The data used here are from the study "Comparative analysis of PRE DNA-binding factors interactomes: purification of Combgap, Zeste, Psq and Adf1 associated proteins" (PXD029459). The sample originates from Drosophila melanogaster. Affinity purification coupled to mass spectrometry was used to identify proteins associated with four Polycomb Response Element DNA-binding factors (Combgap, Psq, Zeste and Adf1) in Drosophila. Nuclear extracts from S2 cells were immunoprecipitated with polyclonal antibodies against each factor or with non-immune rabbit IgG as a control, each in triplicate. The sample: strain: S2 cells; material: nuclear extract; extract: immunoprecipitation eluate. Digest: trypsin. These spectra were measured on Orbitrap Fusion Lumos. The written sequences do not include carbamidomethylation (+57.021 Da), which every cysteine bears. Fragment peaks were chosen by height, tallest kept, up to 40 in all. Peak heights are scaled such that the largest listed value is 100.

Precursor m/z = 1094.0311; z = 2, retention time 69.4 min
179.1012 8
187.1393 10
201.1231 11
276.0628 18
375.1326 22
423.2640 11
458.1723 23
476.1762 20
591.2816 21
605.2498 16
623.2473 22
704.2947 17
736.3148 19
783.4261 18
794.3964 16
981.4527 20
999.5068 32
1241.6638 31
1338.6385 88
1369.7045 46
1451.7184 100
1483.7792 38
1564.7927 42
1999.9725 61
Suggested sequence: CDVTFIISDDDVFELLTGK (strong, 90%)
Modifications: only the fixed ones
Monoisotopic mass: 2186.0453 Da
Error: +1.1 ppm
Cleavages seen: 6 of 18
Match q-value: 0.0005
Source protein: Sterol carrier protein 2 (ScpX, Q9VJ43)
Species: Drosophila melanogaster
Measured neutral mass: 2186.048 Da
Order not fixed by the main ion series: C1-D2, S8-K19
Annotated peaks:
179.1012 8 ?
187.1393 10 ?
201.1231 11 int VT
276.0628 18 b2
375.1326 22 b3
423.2640 11 ?
458.1723 23 b4-H2O
476.1762 20 b4
591.2816 21 ?
605.2498 16 ?
623.2473 22 b5
704.2947 17 ?
736.3148 19 ?
783.4261 18 ?
794.3964 16 ?
981.4527 20 ?
999.5068 32 ?
1241.6638 31 ?
1338.6385 88 y12
1369.7045 46 ?
1451.7184 100 y13
1483.7792 38 ?
1564.7927 42 y14
1999.9725 61 ?